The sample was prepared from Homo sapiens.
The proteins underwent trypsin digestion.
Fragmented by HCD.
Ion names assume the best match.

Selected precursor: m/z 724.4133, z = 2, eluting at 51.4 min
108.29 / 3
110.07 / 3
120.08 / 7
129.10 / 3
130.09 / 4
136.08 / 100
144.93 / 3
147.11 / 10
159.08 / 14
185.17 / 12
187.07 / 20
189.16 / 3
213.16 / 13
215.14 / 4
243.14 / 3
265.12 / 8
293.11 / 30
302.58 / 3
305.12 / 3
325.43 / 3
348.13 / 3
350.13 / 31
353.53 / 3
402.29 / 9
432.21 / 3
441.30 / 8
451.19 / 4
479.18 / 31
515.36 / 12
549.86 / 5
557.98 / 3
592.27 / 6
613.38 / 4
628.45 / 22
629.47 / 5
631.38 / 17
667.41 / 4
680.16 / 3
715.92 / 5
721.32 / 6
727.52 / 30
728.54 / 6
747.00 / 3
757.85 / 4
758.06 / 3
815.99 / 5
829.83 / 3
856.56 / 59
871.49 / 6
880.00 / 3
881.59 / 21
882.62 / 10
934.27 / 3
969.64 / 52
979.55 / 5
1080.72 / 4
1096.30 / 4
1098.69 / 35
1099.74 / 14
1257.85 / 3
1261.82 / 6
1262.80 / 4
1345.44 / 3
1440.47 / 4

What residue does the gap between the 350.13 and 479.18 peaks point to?
For a gap of 129.05, the match is glutamate (E), with residue mass 129.04.

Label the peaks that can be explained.
147.11 (y1), 515.36 (y4), 628.45 (y5), 727.52 (y6), 856.56 (y7), 969.64 (y8), 1098.69 (y9), 631.38 (y10²⁺), 187.07 (b2), 350.13 (b3), 479.18 (b4), 129.10 (y1-H2O), 130.09 (y1-NH3), 159.08 (a2), 185.17 (internal VL-CO), 213.16 (internal VL), 215.14 (internal EL-CO), 243.14 (internal EL), 265.12 (internal YE-CO), 293.11 (internal YE), 136.08 (immonium Y)

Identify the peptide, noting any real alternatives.
DAYELEVLLRVK (prob. 99%)